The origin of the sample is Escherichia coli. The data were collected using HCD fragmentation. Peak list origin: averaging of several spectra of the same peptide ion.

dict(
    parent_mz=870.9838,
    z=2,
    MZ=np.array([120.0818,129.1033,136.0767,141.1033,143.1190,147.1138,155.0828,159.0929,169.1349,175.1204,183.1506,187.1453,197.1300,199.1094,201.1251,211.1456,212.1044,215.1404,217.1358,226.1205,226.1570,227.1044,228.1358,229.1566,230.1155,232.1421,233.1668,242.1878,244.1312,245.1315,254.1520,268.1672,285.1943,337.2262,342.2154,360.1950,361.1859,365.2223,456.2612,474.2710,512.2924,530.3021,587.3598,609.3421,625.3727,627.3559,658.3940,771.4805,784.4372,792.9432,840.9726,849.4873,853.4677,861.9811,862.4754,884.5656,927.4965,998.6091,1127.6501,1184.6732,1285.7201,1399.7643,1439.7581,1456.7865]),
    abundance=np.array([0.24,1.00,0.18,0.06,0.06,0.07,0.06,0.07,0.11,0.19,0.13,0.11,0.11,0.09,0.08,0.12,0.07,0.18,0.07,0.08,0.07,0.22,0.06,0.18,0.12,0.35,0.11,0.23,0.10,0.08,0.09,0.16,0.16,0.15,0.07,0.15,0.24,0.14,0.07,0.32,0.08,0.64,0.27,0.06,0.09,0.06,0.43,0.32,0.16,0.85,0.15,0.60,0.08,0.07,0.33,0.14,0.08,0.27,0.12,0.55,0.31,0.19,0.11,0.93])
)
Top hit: (carb)-LKGNTGENLLALLEGR
Assignment confidence: 0.95
Backbone bonds with an ion: 15 of 15 | From protein: Small ribosomal subunit protein uS4 (rpsD, P0A7V8) | Location: 82-97 | Order not fixed by the main ion series: none
Fragment annotation:
- 129.1033: a1+
- 175.1204: y1+
- 228.1358: int(NL)
- 232.1421: y2+
- 268.1672: b2-NH3+
- 285.1943: b2+
- 342.2154: b3+
- 361.1859: y3+
- 456.2612: b4+
- 474.2710: y4+
- 587.3598: y5+
- 658.3940: y6+
- 771.4805: y7+
- 784.4372: y15-NH3++
- 792.9432: y15++
- 861.9811: p-H2O++
- 862.4754: p-NH3++
- 884.5656: y8+
- 998.6091: y9+
- 1127.6501: y10+
- 1184.6732: y11+
- 1285.7201: y12+
- 1399.7643: y13+
- 1439.7581: y14-NH3+
- 1456.7865: y14+